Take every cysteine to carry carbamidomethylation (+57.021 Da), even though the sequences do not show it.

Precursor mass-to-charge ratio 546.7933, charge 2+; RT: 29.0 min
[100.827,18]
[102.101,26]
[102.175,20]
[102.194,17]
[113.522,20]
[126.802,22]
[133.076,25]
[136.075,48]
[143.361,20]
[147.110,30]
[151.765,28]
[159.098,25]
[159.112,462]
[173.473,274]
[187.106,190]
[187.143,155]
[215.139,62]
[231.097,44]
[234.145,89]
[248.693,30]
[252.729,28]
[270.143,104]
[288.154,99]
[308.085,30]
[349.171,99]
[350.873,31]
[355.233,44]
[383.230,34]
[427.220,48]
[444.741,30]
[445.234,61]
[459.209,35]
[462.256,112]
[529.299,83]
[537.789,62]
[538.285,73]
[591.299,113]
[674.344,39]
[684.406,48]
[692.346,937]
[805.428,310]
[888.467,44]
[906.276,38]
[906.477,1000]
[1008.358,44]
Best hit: SVTITEIDSK
ID confidence: 0.99
Mods: none
Theoretical neutral mass: 1091.5710 Da
Observed mass: 1091.572 Da
Order not shown by the fragments: S1-V2
Ion assignments:
- y8, 906.48
- y6, 692.35
- a2, 159.11
- y7, 805.43
- b2, 187.11
- internal-TI-CO, 187.14
- y5, 591.30
- y4, 462.26
- b3-H2O, 270.14
- y3, 349.17
- b3, 288.15
- y2, 234.15
- precursor-H2O++ M+1, 538.29
- internal-TI, 215.14
- precursor-H2O++, 537.79
- internal-TE, 231.10
- y8-H2O, 888.47
- internal-TEID, 459.21
- b4-H2O, 383.23
- y1, 147.11
- y8-H2O++, 444.74

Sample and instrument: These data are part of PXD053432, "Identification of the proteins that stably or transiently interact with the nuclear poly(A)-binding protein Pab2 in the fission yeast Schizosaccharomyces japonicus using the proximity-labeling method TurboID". This one is from Schizosaccharomyces japonicus. Sample details: material: vegetative cells; genotype: parental strain (untagged); treatment: no bait (parental control); extract: streptavidin enrichment of biotinylated proteins. The proteins had been digested by trypsin. Fragmentation: HCD; instrument: Orbitrap Fusion.